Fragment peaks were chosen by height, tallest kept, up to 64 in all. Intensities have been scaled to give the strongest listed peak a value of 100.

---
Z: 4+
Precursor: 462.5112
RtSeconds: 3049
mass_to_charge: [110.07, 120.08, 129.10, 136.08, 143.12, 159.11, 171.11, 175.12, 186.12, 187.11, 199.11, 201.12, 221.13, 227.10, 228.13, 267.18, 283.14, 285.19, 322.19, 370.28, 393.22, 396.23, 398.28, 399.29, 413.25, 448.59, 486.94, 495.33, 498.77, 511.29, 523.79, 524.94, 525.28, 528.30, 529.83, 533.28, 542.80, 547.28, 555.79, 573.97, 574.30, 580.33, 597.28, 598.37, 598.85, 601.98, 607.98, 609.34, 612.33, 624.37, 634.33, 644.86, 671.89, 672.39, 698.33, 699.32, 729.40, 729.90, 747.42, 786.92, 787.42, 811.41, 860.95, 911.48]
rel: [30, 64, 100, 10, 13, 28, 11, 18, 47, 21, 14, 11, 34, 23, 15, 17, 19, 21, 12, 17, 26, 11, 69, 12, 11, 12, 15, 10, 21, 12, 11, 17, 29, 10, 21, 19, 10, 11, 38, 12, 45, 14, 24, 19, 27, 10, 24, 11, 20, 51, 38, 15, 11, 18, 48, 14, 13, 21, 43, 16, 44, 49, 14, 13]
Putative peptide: GKVIPELNGKLTGM[Oxidation]AFR (tentative); else GKVLPELNGKLTGM[Oxidation]AFR (tentative)
The sequence fits with Ile and with Leu.
Measured neutral mass: 1846.016 Da
Annotated peaks for the first candidate: imm F at 120.08 | y1 at 175.12 | b2 at 186.12 | b3-H2O at 267.18 | b3 at 285.19 | y2 at 322.19 | a4 at 370.28 | y3 at 393.22 | b4 at 398.28 | int. LNGK at 413.25 | b5 at 495.33 | y9 2+ at 498.77 | y10-CH4SO 2+ at 523.79 | y5-CH4SO at 533.28 | y10 2+ at 555.79 | y11-CH4SO 2+ at 580.33 | y5 at 597.28 | y11 2+ at 612.33 | b6 at 624.37 | y6-CH4SO at 634.33 | y6 at 698.33 | y7-CH4SO at 747.42 | y7 at 811.41

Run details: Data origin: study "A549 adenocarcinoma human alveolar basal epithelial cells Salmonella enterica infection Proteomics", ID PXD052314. Species listed for the study: Escherichia coli and Homo sapiens. The study asks whether proteasome-derived peptides act as antimicrobial defense peptides and how proteasome composition changes during bacterial infection. A549 lung epithelial cells were infected with Salmonella enterica for 1 or 4 hours in triplicate and analysed by whole-cell shotgun proteomics, peptidomics of proteasome-derived peptides (MAPP) and proteasome pull-down proteomics. Recorded for this sample: strain: A549; material: cells. Protease: none. The measurements used Orbitrap Exploris 480 as the mass spectrometer and HCD for fragmentation.